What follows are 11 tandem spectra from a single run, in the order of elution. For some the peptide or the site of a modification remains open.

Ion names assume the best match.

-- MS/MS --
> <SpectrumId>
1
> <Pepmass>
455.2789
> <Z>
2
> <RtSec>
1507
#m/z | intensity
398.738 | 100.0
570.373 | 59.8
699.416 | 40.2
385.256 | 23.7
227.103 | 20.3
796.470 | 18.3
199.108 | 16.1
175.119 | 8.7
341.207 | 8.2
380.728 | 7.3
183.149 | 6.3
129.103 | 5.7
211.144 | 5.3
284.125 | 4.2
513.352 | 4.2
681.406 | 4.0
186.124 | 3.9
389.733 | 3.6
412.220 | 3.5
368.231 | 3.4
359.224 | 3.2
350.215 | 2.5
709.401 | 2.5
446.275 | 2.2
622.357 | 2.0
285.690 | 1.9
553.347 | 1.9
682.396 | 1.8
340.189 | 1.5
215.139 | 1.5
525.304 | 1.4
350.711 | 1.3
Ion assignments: {"175.12": "y(1)", "183.15": "a(2)", "186.12": "int GK", "199.11": "int PE-CO", "211.14": "b(2)", "227.10": "int PE", "284.13": "int PEG", "285.69": "y(5)++", "340.19": "b(3)", "341.21": "y(6)-H2O++", "350.22": "y(6)++", "385.26": "y(3)", "389.73": "y(7)-H2O++", "398.74": "y(7)++", "412.22": "int PEGK", "446.28": "precursor-H2O++", "513.35": "y(4)", "525.30": "b(5)", "553.35": "y(5)-NH3", "570.37": "y(5)", "622.36": "b(6)", "681.41": "y(6)-H2O", "682.40": "y(6)-NH3", "699.42": "y(6)", "796.47": "y(7)"}
Leading candidate: IPEGKPLR, 0.99
Mods: none
Elemental formula: C41H72N12O11
Protein match: Arf-GAP domain and FG repeat-containing protein 2 (AGFG2, O95081)

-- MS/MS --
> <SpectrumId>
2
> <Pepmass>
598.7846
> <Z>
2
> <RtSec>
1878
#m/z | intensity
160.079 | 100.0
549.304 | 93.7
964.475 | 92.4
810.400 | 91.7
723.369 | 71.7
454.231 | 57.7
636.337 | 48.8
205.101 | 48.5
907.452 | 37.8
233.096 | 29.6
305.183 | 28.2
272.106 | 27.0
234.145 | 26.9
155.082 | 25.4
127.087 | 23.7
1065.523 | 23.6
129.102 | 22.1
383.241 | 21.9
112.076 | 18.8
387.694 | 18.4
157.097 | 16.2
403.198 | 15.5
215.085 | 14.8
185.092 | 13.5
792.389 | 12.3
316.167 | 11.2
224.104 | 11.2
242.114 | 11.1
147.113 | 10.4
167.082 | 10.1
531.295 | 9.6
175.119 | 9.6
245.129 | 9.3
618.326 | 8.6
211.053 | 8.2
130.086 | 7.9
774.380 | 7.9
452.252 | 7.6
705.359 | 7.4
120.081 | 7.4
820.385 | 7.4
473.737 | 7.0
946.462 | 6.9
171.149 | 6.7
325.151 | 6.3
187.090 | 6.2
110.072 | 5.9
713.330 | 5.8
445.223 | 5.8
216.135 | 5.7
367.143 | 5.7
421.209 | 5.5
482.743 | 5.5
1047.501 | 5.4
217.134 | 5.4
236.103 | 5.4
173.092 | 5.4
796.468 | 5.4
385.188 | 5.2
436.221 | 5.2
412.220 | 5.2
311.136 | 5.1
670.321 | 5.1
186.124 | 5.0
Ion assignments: {"120.08": "immonium F", "127.09": "int GP-CO", "129.10": "y(1)-H2O", "130.09": "y(1)-NH3", "147.11": "y(1)", "155.08": "int GP", "157.10": "int PS-CO", "167.08": "int PS-H2O", "185.09": "int PS", "205.10": "a(2)", "215.09": "b(2)-H2O", "216.14": "y(2)-H2O", "217.13": "int PF-CO", "224.10": "int GPS-H2O", "233.10": "b(2)", "234.15": "y(2)", "242.11": "int GPS", "245.13": "int PF", "272.11": "b(3)-H2O", "305.18": "y(3)", "316.17": "int PFA", "403.20": "int SPFA", "445.22": "y(9)-H2O++", "452.25": "y(4)", "454.23": "y(9)++", "473.74": "y(10)-H2O++", "482.74": "y(10)++", "531.30": "y(5)-H2O", "549.30": "y(5)", "618.33": "y(6)-H2O", "636.34": "y(6)", "705.36": "y(7)-H2O", "723.37": "y(7)", "792.39": "y(8)-H2O", "810.40": "y(8)", "907.45": "y(9)", "946.46": "y(10)-H2O", "964.48": "y(10)", "1065.52": "y(11)"}
Leading candidate: MTGPSSSPFASK, 0.99
Mods: none
Elemental formula: C51H81N13O18S
Protein match: Arf-GAP domain and FG repeat-containing protein 2 (AGFG2, O95081)

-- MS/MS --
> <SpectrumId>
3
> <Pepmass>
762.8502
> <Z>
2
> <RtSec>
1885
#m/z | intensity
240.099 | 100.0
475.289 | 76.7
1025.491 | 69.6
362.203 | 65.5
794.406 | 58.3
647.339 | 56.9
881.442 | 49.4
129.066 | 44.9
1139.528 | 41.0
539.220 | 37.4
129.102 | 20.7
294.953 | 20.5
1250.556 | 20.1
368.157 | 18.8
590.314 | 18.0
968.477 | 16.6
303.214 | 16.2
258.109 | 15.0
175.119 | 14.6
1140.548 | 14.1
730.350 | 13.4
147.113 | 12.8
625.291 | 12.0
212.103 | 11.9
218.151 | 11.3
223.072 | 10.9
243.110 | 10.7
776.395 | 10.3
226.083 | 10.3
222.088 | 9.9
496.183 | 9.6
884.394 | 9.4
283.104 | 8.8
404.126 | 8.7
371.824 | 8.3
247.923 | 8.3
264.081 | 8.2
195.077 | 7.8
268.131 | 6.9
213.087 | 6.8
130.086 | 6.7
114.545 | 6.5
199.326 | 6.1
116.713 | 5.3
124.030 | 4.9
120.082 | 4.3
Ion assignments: {"120.08": "immonium F", "129.10": "y(1)-H2O", "130.09": "y(1)-NH3", "147.11": "y(1)", "218.15": "y(2)", "240.10": "b(2)-H2O", "243.11": "int QN", "258.11": "b(2)", "362.20": "y(4)", "368.16": "b(3)-H2O", "475.29": "y(5)", "539.22": "b(5)-H2O", "590.31": "y(6)", "625.29": "y(13)-H2O++", "647.34": "y(7)", "776.40": "y(8)-H2O", "794.41": "y(8)", "881.44": "y(9)", "968.48": "y(10)", "1025.49": "y(11)", "1139.53": "y(12)", "1250.56": "y(13)-NH3"}
Leading candidate: Q(+0.98)QQNGSSFGDLGSAK, 0.95
Mods: deamidation on Q1
Elemental formula: C62H97N19O26
Protein match: Arf-GAP domain and FG repeat-containing protein 2 (AGFG2, O95081)

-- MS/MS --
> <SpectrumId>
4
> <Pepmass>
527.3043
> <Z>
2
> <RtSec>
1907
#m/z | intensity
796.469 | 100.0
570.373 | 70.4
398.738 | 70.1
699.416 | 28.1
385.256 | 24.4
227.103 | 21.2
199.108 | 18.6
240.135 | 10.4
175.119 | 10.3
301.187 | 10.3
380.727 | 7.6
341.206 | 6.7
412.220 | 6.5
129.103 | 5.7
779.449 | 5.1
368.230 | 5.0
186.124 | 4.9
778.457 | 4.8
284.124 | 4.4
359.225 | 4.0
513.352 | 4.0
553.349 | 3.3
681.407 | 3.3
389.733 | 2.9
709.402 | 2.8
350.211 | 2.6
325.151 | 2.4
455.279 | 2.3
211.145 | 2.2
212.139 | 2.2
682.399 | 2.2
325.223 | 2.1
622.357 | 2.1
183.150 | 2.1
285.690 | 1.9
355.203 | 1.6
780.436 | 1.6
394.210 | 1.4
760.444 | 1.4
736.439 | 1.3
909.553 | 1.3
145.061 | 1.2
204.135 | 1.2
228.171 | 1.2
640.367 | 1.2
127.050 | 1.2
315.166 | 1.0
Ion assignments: {"127.05": "b(2)-H2O", "145.06": "b(2)", "175.12": "y(1)", "183.15": "int IP-CO", "186.12": "int GK", "199.11": "int PE-CO", "211.15": "int IP", "227.10": "int PE", "240.14": "b(3)-H2O", "284.12": "int PEG", "285.69": "y(5)++", "315.17": "int EGK", "341.21": "y(6)-H2O++", "350.21": "y(6)++", "368.23": "y(3)-NH3", "385.26": "y(3)", "389.73": "y(7)-H2O++", "398.74": "y(7)++", "412.22": "int PEGK", "455.28": "y(8)++", "513.35": "y(4)", "553.35": "y(5)-NH3", "570.37": "y(5)", "622.36": "int PEGKPL", "681.41": "y(6)-H2O", "699.42": "y(6)", "778.46": "y(7)-H2O", "779.45": "y(7)-NH3", "796.47": "y(7)", "909.55": "y(8)"}
Leading candidate: GSIPEGKPLR, 0.99
Mods: none
Elemental formula: C46H80N14O14
Protein match: Arf-GAP domain and FG repeat-containing protein 2 (AGFG2, O95081)

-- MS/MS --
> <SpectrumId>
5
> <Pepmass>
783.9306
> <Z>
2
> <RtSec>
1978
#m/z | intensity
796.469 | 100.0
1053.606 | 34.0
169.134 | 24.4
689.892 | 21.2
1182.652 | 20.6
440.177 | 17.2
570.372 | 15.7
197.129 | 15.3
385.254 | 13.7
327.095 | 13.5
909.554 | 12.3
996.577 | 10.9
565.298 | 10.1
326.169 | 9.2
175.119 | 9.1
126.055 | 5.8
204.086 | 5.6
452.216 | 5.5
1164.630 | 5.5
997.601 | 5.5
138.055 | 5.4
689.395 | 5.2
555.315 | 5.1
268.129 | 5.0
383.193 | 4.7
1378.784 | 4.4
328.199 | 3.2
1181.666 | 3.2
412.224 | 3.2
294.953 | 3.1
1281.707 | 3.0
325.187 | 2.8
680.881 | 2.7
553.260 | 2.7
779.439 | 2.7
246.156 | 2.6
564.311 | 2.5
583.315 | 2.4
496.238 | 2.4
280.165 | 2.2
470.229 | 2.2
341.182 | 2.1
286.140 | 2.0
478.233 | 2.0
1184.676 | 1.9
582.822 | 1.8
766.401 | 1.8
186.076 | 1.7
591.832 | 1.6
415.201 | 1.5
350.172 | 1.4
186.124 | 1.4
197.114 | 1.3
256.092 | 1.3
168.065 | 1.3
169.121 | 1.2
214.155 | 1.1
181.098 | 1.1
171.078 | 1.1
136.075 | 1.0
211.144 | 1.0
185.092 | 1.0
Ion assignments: {"169.13": "int PV-CO", "171.08": "b(2)-H2O", "175.12": "y(1)", "186.12": "int GK", "197.13": "int PV", "211.14": "int IP", "268.13": "b(3)-H2O", "286.14": "b(3)", "326.17": "int PVQ(+0.98)", "383.19": "int PVQ(+0.98)G", "385.25": "y(3)", "470.23": "int PVQ(+0.98)GS", "496.24": "b(5)-H2O", "553.26": "b(6)-H2O", "570.37": "y(5)", "582.82": "y(11)-H2O++", "583.32": "y(11)-NH3++", "591.83": "y(11)++", "680.88": "y(13)-H2O++", "689.89": "y(13)++", "779.44": "y(7)-NH3", "796.47": "y(7)", "909.55": "y(8)", "996.58": "y(9)", "1053.61": "y(10)", "1164.63": "y(11)-H2O", "1182.65": "y(11)", "1281.71": "y(12)", "1378.78": "y(13)"}
Leading candidate: STPVQ(+0.98)GSIPEGKPLR, 0.99
Mods: deamidation on Q5
Elemental formula: C68H115N19O23
Protein match: Arf-GAP domain and FG repeat-containing protein 2 (AGFG2, O95081)

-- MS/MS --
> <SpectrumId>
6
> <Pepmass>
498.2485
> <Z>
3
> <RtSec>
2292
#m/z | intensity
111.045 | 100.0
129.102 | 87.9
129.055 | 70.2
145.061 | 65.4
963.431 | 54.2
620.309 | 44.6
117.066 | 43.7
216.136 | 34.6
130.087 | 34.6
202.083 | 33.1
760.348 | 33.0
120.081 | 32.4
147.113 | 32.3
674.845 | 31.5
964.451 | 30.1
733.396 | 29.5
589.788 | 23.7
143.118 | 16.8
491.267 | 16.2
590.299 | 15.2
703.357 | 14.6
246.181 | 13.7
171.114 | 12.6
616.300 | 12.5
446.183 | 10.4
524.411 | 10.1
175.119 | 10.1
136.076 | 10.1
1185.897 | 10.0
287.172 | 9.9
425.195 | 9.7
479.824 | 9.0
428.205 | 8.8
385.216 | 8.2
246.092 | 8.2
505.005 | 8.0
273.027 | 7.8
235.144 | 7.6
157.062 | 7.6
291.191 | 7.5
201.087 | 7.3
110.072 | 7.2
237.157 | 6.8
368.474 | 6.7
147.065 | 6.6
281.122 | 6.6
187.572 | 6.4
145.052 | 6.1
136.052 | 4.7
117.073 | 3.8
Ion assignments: {"117.07": "a(2)", "129.10": "y(1)-H2O", "130.09": "y(1)-NH3", "143.12": "int GL-CO", "145.06": "b(2)", "147.11": "y(1)", "171.11": "int GL", "202.08": "b(3)", "216.14": "int SK", "246.09": "int NM", "246.18": "y(2)", "491.27": "y(4)", "589.79": "y(10)++", "620.31": "y(5)", "674.85": "y(12)++", "703.36": "y(13)++", "733.40": "y(6)", "760.35": "b(8)"}
Leading candidate: SGGLSKDDIENMVK, 0.99
Mods: none
Elemental formula: C61H105N17O24S
Protein match: Stress-70 protein, mitochondrial (HSPA9, P38646)

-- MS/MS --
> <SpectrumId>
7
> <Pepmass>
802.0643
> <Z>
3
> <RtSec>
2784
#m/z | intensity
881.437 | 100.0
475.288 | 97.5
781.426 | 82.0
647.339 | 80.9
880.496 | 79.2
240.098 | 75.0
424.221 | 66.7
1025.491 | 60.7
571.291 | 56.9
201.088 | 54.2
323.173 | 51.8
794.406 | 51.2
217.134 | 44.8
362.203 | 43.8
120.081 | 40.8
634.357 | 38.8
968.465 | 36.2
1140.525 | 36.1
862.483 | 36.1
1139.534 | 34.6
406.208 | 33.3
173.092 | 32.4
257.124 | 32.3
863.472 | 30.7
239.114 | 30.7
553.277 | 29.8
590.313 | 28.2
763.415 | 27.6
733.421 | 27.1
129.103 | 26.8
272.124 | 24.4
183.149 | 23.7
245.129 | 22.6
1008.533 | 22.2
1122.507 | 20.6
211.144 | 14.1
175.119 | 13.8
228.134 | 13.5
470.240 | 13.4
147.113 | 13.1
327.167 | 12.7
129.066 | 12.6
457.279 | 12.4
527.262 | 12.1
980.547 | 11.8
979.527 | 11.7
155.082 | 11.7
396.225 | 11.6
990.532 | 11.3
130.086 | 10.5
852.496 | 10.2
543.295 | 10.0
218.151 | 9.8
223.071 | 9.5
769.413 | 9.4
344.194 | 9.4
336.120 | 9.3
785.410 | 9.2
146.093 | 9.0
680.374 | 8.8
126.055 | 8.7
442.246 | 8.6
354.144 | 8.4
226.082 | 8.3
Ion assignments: {"120.08": "immonium F", "129.10": "y(1)-H2O", "130.09": "y(1)-NH3", "147.11": "y(1)", "173.09": "y(4)-NH3++", "183.15": "int PL-CO", "211.14": "int PL", "217.13": "a(2)", "218.15": "y(2)", "228.13": "int VQ", "245.13": "b(2)", "257.12": "int QQ", "323.17": "int PPQ", "327.17": "int PQT", "344.19": "y(4)-H2O", "362.20": "y(4)", "424.22": "int PPQT", "442.25": "a(4)", "457.28": "y(5)-H2O", "470.24": "b(4)", "475.29": "y(5)", "543.30": "a(5)", "553.28": "b(5)-H2O", "571.29": "b(5)", "590.31": "y(6)", "634.36": "int PPQTPL", "647.34": "y(7)", "763.42": "b(7)-H2O", "781.43": "b(7)", "794.41": "y(8)", "852.50": "a(8)", "862.48": "b(8)-H2O", "863.47": "b(8)-NH3", "880.50": "b(8)", "881.44": "y(9)", "968.47": "y(10)", "990.53": "b(9)-H2O", "1025.49": "y(11)", "1122.51": "y(12)-H2O", "1140.53": "y(12)"}
Leading candidate: FPPQTPLVQQQN(+0.98)GSSFGDLGSAK, 0.45; or FPPQTPLVQQQ(+0.98)NGSSFGDLGSAK, 0.20; or FPPQTPLVQQ(+0.98)QNGSSFGDLGSAK, 0.20; or FPPQTPLVQ(+0.98)QQNGSSFGDLGSAK, 0.10
The doubt is over which residue is modified.
Protein match: Arf-GAP domain and FG repeat-containing protein 2 (AGFG2, O95081)

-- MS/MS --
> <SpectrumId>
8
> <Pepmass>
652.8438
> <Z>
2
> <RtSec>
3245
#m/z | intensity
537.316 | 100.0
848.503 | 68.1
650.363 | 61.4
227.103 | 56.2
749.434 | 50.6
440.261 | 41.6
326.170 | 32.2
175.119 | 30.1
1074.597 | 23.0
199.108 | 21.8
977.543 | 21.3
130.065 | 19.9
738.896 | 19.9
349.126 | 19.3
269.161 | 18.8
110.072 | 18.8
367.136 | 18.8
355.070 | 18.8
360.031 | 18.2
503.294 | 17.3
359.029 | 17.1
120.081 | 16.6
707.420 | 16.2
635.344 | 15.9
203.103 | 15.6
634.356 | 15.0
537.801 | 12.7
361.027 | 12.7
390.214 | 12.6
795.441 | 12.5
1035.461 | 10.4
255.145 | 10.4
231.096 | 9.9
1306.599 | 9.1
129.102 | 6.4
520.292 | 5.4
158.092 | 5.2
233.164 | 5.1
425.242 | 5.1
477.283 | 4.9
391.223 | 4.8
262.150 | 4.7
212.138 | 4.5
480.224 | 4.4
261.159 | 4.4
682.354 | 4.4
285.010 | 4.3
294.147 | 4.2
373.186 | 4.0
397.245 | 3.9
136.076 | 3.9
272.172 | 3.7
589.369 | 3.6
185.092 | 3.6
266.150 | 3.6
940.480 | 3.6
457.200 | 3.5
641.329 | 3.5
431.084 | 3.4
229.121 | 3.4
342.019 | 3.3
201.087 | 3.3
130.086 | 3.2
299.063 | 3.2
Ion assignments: {"120.08": "immonium F", "158.09": "y(1)-NH3", "175.12": "y(1)", "203.10": "a(2)", "231.10": "b(2)", "262.15": "y(2)", "326.17": "int PEV", "373.19": "y(3)-NH3", "390.21": "y(3)", "425.24": "int PEVV", "457.20": "b(4)", "503.29": "y(4)", "537.80": "y(9)++", "650.36": "y(5)", "749.43": "y(6)", "848.50": "y(7)", "977.54": "y(8)", "1074.60": "y(9)"}
Leading candidate: TEPEVVFLQSR, 0.99
Mods: none
Elemental formula: C58H93N15O19
Protein match: Arf-GAP domain and FG repeat-containing protein 2 (AGFG2, O95081)

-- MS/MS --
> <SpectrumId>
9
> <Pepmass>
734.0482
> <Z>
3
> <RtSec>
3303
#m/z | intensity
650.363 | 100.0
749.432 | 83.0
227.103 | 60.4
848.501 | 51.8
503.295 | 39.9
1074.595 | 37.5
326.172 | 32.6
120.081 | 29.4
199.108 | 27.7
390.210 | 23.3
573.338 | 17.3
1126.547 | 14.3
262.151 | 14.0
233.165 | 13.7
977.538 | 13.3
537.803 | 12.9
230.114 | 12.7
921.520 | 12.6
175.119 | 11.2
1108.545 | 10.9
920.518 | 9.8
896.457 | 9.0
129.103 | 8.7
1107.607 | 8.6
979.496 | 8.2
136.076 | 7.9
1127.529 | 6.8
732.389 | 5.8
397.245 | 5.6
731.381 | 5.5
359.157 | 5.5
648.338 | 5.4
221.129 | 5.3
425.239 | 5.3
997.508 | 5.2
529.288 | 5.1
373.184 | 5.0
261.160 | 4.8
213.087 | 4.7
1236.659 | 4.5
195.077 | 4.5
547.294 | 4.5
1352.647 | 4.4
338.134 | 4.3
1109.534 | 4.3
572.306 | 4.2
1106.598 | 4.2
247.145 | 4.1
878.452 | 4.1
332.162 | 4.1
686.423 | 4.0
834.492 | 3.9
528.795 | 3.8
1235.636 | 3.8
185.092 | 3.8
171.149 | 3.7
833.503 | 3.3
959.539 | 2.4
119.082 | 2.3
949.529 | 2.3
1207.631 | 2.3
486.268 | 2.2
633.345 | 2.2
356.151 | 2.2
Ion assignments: {"120.08": "immonium F", "175.12": "y(1)", "199.11": "b(2)-NH3", "227.10": "int EP", "233.17": "int FL-CO", "247.15": "int VF", "261.16": "int FL", "262.15": "y(2)", "326.17": "int PEV", "332.16": "int ISM", "373.18": "y(3)-NH3", "390.21": "y(3)", "425.24": "int PEVV", "486.27": "y(4)-NH3", "503.30": "y(4)", "528.80": "y(9)-H2O++", "537.80": "y(9)++", "547.29": "b(5)", "572.31": "int PEVVF", "648.34": "b(6)", "650.36": "y(5)", "731.38": "b(7)-H2O", "749.43": "y(6)", "848.50": "y(7)", "878.45": "b(8)-H2O", "896.46": "b(8)", "959.54": "y(8)-H2O", "977.54": "y(8)", "979.50": "b(9)-H2O", "997.51": "b(9)", "1074.60": "y(9)", "1108.55": "b(10)-H2O", "1126.55": "b(10)", "1352.65": "b(12)"}
Leading candidate: KSISMTTFTEPEVVFLQSR, 0.99
Mods: none
Elemental formula: C98H158N24O31S
Protein match: Arf-GAP domain and FG repeat-containing protein 2 (AGFG2, O95081)

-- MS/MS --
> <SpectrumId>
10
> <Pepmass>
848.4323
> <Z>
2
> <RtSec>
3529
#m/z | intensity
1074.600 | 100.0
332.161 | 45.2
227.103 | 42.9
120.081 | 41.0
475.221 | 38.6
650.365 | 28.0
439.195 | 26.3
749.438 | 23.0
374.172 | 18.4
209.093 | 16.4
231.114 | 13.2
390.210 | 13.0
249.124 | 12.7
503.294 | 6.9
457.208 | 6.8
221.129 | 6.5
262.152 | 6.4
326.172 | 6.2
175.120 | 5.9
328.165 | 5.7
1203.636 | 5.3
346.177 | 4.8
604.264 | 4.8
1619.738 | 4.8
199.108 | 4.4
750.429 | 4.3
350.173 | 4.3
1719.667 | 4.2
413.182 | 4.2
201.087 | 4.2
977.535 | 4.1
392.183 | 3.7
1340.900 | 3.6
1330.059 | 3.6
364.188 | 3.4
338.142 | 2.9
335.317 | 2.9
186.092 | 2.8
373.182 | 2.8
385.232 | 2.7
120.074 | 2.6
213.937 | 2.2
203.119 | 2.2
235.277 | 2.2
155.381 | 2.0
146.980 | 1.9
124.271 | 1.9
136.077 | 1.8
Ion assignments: {"120.08": "immonium F", "175.12": "y(1)", "221.13": "int TF-CO", "227.10": "b(2)-H2O", "231.11": "int TF-H2O", "249.12": "int TF", "262.15": "y(2)", "326.17": "int PEV", "332.16": "int TFT-H2O", "350.17": "int TFT", "364.19": "a(3)", "373.18": "y(3)-NH3", "374.17": "b(3)-H2O", "390.21": "y(3)", "392.18": "b(3)", "475.22": "b(4)-H2O", "503.29": "y(4)", "604.26": "b(5)-H2O", "650.37": "y(5)", "749.44": "y(6)", "977.54": "y(8)", "1074.60": "y(9)", "1203.64": "y(10)"}
Leading candidate: (+42.01)-TTFTEPEVVFLQSR, 0.99
Mods: acetylation on the N-terminus
Elemental formula: C77H118N18O25
Protein match: Arf-GAP domain and FG repeat-containing protein 2 (AGFG2, O95081)

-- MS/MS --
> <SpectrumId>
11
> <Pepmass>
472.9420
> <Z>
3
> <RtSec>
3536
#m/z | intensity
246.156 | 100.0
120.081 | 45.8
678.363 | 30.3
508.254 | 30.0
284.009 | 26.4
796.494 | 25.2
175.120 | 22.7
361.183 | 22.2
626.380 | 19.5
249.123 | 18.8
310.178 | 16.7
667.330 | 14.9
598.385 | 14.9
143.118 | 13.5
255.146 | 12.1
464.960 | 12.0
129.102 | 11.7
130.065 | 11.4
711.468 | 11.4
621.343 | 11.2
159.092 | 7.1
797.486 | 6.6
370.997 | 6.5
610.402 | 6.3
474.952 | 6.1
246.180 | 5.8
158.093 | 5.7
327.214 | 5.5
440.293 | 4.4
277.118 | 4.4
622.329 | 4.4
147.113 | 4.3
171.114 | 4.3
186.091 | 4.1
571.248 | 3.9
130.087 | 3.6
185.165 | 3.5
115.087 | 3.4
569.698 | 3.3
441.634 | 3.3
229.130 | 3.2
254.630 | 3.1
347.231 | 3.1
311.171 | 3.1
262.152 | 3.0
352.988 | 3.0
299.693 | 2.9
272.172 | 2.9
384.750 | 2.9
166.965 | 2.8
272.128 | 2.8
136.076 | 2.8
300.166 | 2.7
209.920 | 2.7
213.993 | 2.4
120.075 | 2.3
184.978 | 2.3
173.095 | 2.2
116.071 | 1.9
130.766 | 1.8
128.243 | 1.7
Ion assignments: {"120.08": "immonium F", "143.12": "int LG-CO", "158.09": "y(1)-NH3", "159.09": "immonium W", "171.11": "int LG", "175.12": "y(1)", "229.13": "y(2)-NH3", "246.16": "y(2)", "254.63": "y(4)++", "311.17": "y(5)++", "327.21": "b(2)", "361.18": "y(3)", "440.29": "b(3)", "508.25": "y(4)", "598.39": "a(4)", "621.34": "y(5)", "626.38": "b(4)", "678.36": "y(6)", "796.49": "b(6)"}
Leading candidate: (+42.01)-RKIWLGLFDAR, 0.98
Mods: acetylation on the N-terminus
Elemental formula: C67H105N19O15
Protein match: Arf-GAP domain and FG repeat-containing protein 2 (AGFG2, O95081)

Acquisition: The origin of the sample is Homo sapiens. Tandem mass spectra were obtained by HCD.